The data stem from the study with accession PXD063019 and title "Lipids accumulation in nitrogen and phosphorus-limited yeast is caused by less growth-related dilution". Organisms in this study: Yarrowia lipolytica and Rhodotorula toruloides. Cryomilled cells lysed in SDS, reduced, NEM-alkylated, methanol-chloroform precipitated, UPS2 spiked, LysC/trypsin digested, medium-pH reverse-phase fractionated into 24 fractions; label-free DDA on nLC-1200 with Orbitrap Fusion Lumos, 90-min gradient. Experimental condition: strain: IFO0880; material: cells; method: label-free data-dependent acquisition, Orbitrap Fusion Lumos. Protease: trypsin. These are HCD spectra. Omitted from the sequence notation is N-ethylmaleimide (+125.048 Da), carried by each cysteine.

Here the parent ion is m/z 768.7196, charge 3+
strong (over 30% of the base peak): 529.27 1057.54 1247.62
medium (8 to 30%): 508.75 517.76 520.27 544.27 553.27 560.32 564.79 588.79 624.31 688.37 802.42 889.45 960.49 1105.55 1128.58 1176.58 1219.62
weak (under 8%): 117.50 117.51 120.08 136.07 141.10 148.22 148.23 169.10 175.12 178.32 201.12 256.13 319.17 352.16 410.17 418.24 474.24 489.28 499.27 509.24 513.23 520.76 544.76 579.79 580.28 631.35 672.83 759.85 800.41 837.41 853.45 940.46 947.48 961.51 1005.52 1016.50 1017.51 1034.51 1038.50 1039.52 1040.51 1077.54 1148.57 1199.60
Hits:
1. DLNRPFGFSAAAPASNGAAAVSGR 99%
Modifications: none | Monoisotopic mass: 2303.1407 Da | Matched intensity: 89% | Cleavages seen: 17 of 23 | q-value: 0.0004 | Observed mass: 2303.137 Da | Residues the ladder does not order: D1-R4, P5-G7, S22-G23
Fragment matches: 175.12 [y1], 319.17 [y3], 418.24 [y4], 489.28 [y5], 560.32 [y6], 631.35 [y7], 688.37 [y8], 802.42 [y9], 889.45 [y10], 960.49 [y11], 1057.54 [y12], 529.27 [y12++], 1128.58 [y13], 564.79 [y13++], 499.27 [b4], 800.41 [b7], 947.48 [b8], 474.24 [b8++], 1034.51 [b9], 517.76 [b9++], 1105.55 [b10], 553.27 [b10++], 1176.58 [b11], 588.79 [b11++], 1247.62 [b12], 624.31 [b12++], 672.83 [b13++], 837.41 [b17++], 1040.51 [y12-NH3], 520.27 [y12-H2O++], 520.76 [y12-NH3++], 1016.50 [b9-H2O], 508.75 [b9-H2O++], 509.24 [b9-NH3++], 544.27 [b10-H2O++], 544.76 [b10-NH3++], 579.79 [b11-H2O++], 580.28 [b11-NH3++], 201.12 [a2], 1219.62 [a12], 141.10 [int AP-CO], 169.10 [int AP], 256.13 [int PAS], 120.08 [F immonium]